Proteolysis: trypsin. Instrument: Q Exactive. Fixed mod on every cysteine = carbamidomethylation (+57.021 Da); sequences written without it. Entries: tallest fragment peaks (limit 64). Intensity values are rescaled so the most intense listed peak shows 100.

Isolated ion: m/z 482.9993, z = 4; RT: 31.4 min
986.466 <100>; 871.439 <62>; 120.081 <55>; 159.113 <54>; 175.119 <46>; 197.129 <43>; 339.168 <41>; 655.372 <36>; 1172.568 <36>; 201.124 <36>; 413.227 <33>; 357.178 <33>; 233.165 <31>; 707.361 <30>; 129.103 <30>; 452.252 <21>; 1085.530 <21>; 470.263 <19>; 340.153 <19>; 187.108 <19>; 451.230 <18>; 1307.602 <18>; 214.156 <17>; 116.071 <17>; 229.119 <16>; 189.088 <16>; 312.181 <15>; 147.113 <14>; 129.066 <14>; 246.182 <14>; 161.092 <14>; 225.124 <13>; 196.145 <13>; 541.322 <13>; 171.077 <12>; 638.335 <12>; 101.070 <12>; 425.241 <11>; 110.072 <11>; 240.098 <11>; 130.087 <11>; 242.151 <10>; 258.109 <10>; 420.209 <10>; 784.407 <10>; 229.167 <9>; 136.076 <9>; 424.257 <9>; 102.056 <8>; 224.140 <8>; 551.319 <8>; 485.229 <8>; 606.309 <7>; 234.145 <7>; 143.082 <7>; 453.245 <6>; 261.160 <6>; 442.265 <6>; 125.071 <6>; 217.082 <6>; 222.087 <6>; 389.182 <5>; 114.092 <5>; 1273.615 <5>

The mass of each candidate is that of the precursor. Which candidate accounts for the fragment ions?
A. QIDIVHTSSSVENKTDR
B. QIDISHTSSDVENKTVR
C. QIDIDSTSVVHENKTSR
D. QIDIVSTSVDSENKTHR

(D)
How many b and y ions match? 4 for A, 5 for B, 5 for C and 14 for D.

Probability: 99%
Identified fragments: 175.119 (y1), 312.181 (y2), 413.227 (y3), 541.322 (y4), 655.372 (y5), 784.407 (y6), 871.439 (y7), 986.466 (y8), 1085.530 (y9), 1172.568 (y10), 1273.615 (y11), 242.151 (b2), 357.178 (b3), 470.263 (b4), 638.335 (y5-NH3), 485.229 (y8-NH3++), 224.140 (b2-H2O), 225.124 (b2-NH3), 339.168 (b3-H2O), 340.153 (b3-NH3), 452.252 (b4-H2O), 551.319 (b5-H2O), 101.070 (a1), 214.156 (a2), 442.265 (a4), 159.113 (VS-CO internal), 161.092 (ST-CO internal), 171.077 (ST-H2O internal), 187.108 (VS internal), 189.088 (ST internal), 201.124 (ID-CO internal), 217.082 (SE internal), 229.119 (ID internal), 102.056 (E immonium), 110.072 (H immonium)